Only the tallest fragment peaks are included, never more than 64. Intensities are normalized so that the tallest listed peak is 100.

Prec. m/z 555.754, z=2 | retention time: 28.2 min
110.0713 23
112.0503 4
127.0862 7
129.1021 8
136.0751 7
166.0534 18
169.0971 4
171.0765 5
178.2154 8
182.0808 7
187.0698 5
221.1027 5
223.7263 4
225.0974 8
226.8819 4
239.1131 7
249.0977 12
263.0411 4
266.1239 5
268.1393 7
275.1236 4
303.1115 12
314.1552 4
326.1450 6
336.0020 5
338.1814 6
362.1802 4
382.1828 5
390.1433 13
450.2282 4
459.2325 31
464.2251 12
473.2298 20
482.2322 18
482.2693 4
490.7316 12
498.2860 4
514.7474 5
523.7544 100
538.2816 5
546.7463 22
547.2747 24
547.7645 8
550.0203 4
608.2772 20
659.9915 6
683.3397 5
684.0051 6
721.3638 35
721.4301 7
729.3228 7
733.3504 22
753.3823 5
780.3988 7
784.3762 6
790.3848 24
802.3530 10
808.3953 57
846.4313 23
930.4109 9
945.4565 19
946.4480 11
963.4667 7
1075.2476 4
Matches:
1. (-17.03)-QRNPEISHM(+15.99) - almost certain
Modified residues: cyclisation to pyroglutamate on the N-terminus and oxidation on M9
Calculated monoisotopic mass: 1109.4924 Da
Explained intensity: 54%
Bonds covered: 6 of 8
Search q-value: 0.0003
Species: Homo sapiens
Measured neutral mass: 1109.493 Da
Peak identities:
y1: 166.0534
y2: 303.1115
y3: 390.1433
y6: 729.3228
b2: 268.1393
b3: 382.1828
b5: 608.2772
b6: 721.3638
b7: 808.3953
b8: 945.4565
b8(2+): 473.2298
y2-CH4SO: 239.1131
y3-CH4SO: 326.1450
b7-H2O: 790.3848
b8-H2O(2+): 464.2251
a7: 780.3988
parent-CH4SO(2+): 523.7544
parent-H2O(2+): 546.7463
int ISH: 338.1814
H immonium: 110.0713

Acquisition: This sample is of Homo sapiens origin. Experimental condition: extract: HLA-I bound peptides (immunoprecipitation). Digestion enzyme: none used. The peptide ions were fragmented by HCD; the mass spectrometer was Orbitrap Fusion Lumos.